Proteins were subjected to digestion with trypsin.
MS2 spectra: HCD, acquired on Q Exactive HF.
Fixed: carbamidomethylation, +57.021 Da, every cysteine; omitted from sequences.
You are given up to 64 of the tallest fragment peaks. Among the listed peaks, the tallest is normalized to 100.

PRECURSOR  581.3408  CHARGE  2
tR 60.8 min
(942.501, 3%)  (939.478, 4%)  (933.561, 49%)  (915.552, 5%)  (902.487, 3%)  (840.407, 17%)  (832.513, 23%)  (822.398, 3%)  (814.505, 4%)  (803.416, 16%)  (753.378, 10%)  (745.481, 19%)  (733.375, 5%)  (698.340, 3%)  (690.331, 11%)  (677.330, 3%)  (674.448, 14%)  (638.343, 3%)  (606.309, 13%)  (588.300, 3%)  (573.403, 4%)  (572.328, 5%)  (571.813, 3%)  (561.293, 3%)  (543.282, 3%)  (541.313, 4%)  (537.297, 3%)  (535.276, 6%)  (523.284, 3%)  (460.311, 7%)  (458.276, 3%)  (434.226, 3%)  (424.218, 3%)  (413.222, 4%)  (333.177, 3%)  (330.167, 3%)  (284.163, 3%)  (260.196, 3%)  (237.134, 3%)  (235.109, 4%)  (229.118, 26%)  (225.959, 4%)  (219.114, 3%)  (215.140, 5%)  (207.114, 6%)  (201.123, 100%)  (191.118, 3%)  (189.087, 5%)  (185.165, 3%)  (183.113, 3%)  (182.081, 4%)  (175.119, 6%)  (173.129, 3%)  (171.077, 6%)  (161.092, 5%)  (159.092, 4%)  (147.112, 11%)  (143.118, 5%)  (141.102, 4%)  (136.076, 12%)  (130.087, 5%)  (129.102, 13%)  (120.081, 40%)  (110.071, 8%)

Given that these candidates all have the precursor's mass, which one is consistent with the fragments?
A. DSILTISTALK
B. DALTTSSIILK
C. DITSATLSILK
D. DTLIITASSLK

C: DITSATLSILK. The counts of b and y ions that match are 3 for A, 4 for B, 11 for C and 5 for D.

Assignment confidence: 99%
Peak identities: 201.12 is a2+, 933.56 is y9+, 229.12 is b2+, 832.51 is y8+, 745.48 is y7+, 674.45 is y6+, 129.10 is y1-H2O+, 147.11 is y1+, 460.31 is y4+, 171.08 is int. TS-H2O, 572.33 is parent-H2O++, 130.09 is y1-NH3+, 189.09 is int. TS, 161.09 is int. TS-CO, 215.14 is int. IT, 915.55 is y9-H2O+, 573.40 is y5+, 814.51 is y8-H2O+, 260.20 is y2+, 330.17 is b3+, 902.49 is b9+, 458.28 is y9-H2O++
Another precursor seems to contribute: DFKPAMLVSFATTGEK, 3+, precursor 581.30. Ions: 333.18 is y3+, 434.23 is y4+, 535.28 is y5+, 606.31 is y6+, 690.33 is b6+, 753.38 is y7+, 803.42 is b7+, 840.41 is y8+, 939.48 is y9+